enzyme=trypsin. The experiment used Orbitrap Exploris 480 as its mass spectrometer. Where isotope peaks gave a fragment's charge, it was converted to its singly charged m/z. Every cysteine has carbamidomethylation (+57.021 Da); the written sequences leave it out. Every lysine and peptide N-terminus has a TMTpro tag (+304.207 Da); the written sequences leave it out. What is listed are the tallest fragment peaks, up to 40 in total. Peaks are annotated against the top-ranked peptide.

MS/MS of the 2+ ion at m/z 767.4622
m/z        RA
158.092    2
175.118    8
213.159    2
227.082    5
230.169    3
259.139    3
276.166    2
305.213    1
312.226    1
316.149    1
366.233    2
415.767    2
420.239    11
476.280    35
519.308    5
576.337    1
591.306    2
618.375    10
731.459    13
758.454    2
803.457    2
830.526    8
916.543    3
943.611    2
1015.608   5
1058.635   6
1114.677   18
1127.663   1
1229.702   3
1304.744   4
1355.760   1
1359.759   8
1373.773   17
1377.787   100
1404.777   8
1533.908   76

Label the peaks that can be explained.
precursor = 1533.908 | y4 = 476.280 | y10 = 1114.677 | b4 = 731.459 | b1 = 420.239 | b3 = 618.375 | y1 = 175.118 | b5 = 830.526 | b7 = 1058.635 | y9 = 1015.608 | b2 = 519.308 | y2-NH3 = 259.139 | y8 = 916.543 | y7 = 803.457 | y5 = 591.306 | y1-NH3 = 158.092 | b6 = 943.611 | precursor-H2O++ = 758.454 | y2 = 276.166 | b8-H2O = 1127.663 | int LDS = 316.149 | intact tag = 305.213 | int VVI = 312.226

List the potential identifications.
DVVIVLDSITR
Posterior probability: 0.99
Lower-ranked matches: none

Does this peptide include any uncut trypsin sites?
Zero missed sites.